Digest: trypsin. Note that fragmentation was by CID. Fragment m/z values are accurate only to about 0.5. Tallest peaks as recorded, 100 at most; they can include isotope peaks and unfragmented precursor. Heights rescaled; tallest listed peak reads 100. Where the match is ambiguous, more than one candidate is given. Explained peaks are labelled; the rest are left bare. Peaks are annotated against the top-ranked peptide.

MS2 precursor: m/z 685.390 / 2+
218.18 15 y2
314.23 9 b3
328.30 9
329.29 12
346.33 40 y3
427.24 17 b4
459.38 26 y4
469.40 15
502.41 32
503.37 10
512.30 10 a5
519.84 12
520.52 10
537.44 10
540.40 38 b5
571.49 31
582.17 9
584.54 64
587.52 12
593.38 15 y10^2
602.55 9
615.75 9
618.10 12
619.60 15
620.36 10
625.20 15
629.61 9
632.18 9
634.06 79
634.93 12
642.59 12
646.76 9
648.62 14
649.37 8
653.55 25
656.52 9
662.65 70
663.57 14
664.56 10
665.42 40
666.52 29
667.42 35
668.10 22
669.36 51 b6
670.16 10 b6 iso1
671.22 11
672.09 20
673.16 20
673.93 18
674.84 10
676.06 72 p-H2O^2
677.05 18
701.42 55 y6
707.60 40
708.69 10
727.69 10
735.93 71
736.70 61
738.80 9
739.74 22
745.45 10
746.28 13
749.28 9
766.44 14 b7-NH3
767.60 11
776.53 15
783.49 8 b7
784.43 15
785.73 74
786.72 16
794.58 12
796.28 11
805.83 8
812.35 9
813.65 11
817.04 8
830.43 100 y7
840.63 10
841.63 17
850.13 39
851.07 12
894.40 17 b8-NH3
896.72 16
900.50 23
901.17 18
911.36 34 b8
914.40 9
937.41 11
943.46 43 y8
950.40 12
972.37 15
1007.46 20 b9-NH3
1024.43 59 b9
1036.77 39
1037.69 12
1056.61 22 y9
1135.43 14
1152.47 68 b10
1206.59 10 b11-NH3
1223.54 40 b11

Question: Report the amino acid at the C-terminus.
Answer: K = lysine.

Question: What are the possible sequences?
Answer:
- ALELIENQLQAK [firm]

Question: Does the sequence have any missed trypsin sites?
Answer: No missed cleavages.